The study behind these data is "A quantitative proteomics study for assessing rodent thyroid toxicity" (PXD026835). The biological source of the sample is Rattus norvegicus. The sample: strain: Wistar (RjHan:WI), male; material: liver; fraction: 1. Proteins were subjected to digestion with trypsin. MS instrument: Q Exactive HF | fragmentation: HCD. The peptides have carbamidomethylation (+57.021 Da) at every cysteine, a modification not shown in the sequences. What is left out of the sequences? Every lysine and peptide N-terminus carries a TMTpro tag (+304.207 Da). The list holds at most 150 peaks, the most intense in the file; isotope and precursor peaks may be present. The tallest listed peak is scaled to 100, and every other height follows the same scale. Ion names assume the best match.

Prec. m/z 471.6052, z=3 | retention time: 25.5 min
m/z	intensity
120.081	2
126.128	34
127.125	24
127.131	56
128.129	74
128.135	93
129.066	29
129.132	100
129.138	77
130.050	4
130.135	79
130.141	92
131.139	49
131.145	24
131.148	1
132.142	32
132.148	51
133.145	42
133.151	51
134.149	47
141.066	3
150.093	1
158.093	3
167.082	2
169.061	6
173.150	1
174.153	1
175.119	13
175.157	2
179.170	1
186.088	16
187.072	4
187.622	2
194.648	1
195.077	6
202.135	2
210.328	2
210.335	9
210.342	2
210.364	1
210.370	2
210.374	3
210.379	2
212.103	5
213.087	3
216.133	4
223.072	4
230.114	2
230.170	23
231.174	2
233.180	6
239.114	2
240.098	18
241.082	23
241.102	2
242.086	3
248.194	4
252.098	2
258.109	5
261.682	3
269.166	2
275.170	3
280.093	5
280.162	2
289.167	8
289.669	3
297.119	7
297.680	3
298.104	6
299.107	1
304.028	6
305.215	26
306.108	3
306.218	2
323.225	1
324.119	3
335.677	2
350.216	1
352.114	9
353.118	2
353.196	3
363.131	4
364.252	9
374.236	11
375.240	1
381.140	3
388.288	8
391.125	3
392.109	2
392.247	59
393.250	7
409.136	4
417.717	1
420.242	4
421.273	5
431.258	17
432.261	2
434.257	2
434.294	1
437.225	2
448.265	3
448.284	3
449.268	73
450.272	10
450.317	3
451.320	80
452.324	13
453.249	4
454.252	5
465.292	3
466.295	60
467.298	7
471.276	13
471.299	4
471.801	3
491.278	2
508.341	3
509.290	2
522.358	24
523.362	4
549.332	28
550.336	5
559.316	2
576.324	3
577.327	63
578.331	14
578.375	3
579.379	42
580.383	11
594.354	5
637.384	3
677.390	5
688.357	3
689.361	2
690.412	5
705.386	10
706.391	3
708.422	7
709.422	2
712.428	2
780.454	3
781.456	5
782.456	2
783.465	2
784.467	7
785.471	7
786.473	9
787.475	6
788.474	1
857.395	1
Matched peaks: y1 +K = 451.320, y2 +A = 522.358, y2^2+ = 261.682, y3 +G = 579.379, y4 +E = 708.422, b1 +S = 392.247, b2 +G = 449.268, b3 +Q = 577.327, b4 +Q = 705.386, y1-NH3 = 434.294, y4-H2O = 690.412, b2-H2O = 431.258, b3-H2O = 559.316, b4-NH3 = 688.357, a1 = 364.252, a2 = 421.273, a3 = 549.332, a4 = 677.390, internal-GA = 129.066, internal-GQ-CO = 158.093, internal-EG-H2O = 169.061, internal-GQ = 186.088, internal-EG = 187.072, internal-QE-CO = 230.114, internal-QE-H2O = 240.098, internal-QE = 258.109, cleaved tag = 305.215, reporter ion = 126.128, reporter ion = 127.125, reporter ion = 127.131, reporter ion = 128.129, reporter ion = 128.135, reporter ion = 129.132, reporter ion = 129.138, reporter ion = 130.135, reporter ion = 130.141, reporter ion = 131.139, reporter ion = 131.145, reporter ion = 131.148, reporter ion = 132.142, reporter ion = 132.148, reporter ion = 133.145, reporter ion = 133.151, reporter ion = 134.149, internal-QE-H2O iso1 = 241.102, cleaved tag iso1 = 306.218, b1 iso1 = 393.250, b2-H2O iso1 = 432.261, b2 iso1 = 450.272, y1 iso1 = 452.324, y2 iso1 = 523.362, a3 iso1 = 550.336, b3 iso1 = 578.331, y3 iso1 = 580.383, b4-NH3 iso1 = 689.361, b4 iso1 = 706.391, y4 iso1 = 709.422
Peptide call: SGQQEGAK (0.99)
Modified residues: only the fixed ones
Chemical formula: C47[13C]14H103N13[15N]4O20
Share of listed intensity explained: 78%
Bond coverage: 7 of 7
Observed mass: 1411.794 Da